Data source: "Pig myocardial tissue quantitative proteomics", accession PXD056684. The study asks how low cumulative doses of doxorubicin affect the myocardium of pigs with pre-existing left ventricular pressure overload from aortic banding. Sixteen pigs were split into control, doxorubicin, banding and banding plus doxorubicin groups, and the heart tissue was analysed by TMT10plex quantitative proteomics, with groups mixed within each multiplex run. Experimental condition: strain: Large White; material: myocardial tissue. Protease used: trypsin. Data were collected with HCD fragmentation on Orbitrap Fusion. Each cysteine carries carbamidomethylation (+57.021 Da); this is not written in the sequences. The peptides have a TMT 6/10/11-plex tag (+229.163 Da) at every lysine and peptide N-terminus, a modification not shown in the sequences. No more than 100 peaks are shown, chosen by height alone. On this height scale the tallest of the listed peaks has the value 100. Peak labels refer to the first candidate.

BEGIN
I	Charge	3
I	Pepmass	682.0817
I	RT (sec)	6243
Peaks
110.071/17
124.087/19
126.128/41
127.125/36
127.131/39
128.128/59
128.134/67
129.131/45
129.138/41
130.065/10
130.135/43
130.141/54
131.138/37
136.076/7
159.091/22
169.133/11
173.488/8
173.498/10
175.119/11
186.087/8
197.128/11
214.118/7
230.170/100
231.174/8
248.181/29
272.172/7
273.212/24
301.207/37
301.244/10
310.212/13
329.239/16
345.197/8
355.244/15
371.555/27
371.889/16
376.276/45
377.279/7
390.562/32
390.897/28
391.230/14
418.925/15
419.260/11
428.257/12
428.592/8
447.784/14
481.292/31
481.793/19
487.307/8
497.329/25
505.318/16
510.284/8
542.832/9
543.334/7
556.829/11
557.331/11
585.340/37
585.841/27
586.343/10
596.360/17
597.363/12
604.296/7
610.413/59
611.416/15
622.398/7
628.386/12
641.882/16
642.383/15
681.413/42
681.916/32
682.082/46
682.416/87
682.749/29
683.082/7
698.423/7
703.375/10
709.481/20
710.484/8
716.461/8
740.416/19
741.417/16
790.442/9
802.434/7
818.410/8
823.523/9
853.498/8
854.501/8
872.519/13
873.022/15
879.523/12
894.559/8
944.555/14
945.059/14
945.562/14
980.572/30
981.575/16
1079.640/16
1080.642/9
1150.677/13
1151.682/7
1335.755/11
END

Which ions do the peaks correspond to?
| m/z | ion |
|---|---|
| 175.119 | y1 |
| 272.172 | y2 |
| 716.461 | y4 |
| 879.523 | y5 |
| 980.572 | y6 |
| 1079.640 | y7 |
| 1150.677 | y8 |
| 1335.755 | y10 |
| 872.519 | y14^2 |
| 301.207 | b1 |
| 497.329 | b3 |
| 610.413 | b4 |
| 709.481 | b5 |
| 823.523 | b6 |
| 894.559 | b7 |
| 611.416 | y3-18 |
| 273.212 | a1 |
| 682.082 | parent^3 |
| 310.212 | int. PVL |
| 136.076 | immonium Y |
| 230.170 | intact tag |
| 126.128 | reporter ion |
| 127.125 | reporter ion |
| 127.131 | reporter ion |
| 128.128 | reporter ion |
| 128.134 | reporter ion |
| 129.131 | reporter ion |
| 129.138 | reporter ion |
| 130.135 | reporter ion |
| 130.141 | reporter ion |
| 131.138 | reporter ion |
| 231.174 | intact tag M+1 |
| 682.416 | parent^3 M+1 |
| 682.749 | parent^3 M+2 |
| 683.082 | parent^3 M+3 |
| 710.484 | b5 M+1 |
| 873.022 | y14^2 M+1 |
| 981.575 | y6 M+1 |
| 1080.642 | y7 M+1 |
| 1151.682 | y8 M+1 |

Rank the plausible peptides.
* APVLVNAAVTYSKPR (prob. 99%)
Probably mixed in: VPEANIVGQIGHGYK/3 at m/z 680.73, with y1 376.276, y3 596.360, b5 740.416, y5 790.442, b6 853.498